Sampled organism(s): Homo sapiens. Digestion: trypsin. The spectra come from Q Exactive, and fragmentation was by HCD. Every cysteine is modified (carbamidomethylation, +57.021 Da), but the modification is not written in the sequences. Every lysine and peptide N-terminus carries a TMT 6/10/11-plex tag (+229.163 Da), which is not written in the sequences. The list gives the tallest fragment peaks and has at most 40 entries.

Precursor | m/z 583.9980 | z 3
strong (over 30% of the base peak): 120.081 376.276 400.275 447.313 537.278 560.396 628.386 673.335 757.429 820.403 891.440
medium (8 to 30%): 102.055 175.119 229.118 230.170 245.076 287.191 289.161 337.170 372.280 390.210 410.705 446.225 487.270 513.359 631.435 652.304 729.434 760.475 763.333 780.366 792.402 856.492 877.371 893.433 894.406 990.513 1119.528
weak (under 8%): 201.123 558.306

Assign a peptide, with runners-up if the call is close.
EQADFAVEALAK
Conf.: firm, 99%
Also possible: none close

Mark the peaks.
b6 891.440
y2 447.313
b4 673.335
F immonium 120.081
b5 820.403
y1 376.276
y3 560.396
y4 631.435
E immonium 102.055
cleaved tag 230.170
y5 760.475
int. VE 229.118
b7 990.513
b2 487.270
b3 558.306
int. VE-CO 201.123
Likely interfering peptide: GLIDEVNQDFTNR/3 at m/z 583.97, with y1 175.119, y2 289.161, y3 390.210, b2 400.275, b3 513.359, y4 537.278, b4 628.386, y5 652.304, b5 757.429, y6 780.366, b6 856.492, y7 894.406